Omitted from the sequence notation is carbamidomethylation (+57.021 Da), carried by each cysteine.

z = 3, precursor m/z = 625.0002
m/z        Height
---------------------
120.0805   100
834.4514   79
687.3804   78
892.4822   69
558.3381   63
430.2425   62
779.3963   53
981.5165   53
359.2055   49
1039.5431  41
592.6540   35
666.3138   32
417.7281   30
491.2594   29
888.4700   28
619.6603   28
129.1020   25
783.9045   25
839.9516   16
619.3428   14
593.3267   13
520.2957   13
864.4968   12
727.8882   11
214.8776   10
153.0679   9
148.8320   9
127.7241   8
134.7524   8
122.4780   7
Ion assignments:
| m/z | ion |
|---|---|
| 120.08 | imm. F |
| 359.21 | y3 |
| 417.73 | y7(2+) |
| 430.24 | y4 |
| 491.26 | y8(2+) |
| 558.34 | y5 |
| 592.65 | y15(3+) |
| 666.31 | b6 |
| 687.38 | y6 |
| 779.40 | b7 |
| 834.45 | y7 |
| 839.95 | y14(2+) |
| 888.47 | y15(2+) |
| 892.48 | b8 |
| 981.52 | y8 |
| 1039.54 | b9 |
Peptide call: PPLQDDLLFFEKAPSR
Confidence: 99%
Mods: none
Calculated monoisotopic mass: 1871.9781 Da
Precursor mass error: +0.3 ppm
Share of listed intensity explained: 81%
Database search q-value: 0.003
Protein: Mitochondrial fission regulator 1 (MTFR1, Q15390)
Residues: 101-116
Species: Homo sapiens
Residues whose order the peaks leave open: L3-D6, P14-R16

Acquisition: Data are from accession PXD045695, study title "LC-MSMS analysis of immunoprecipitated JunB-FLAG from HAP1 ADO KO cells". Sample: Homo sapiens. The sample: strain: HAP1; material: cells; genotype: ADO knockout, transfected with JUNB-FLAG plasmid; health: chronic myelogenous leukemia derived cell line; treatment: non-targeting control siRNA; dose: 25 nM siRNA; medium: IMDM; extract: JUNB-FLAG immunoprecipitation (Flag-Trap), Arg-C digest. Mass spectrometer: Orbitrap Eclipse. Fragmentation method: HCD.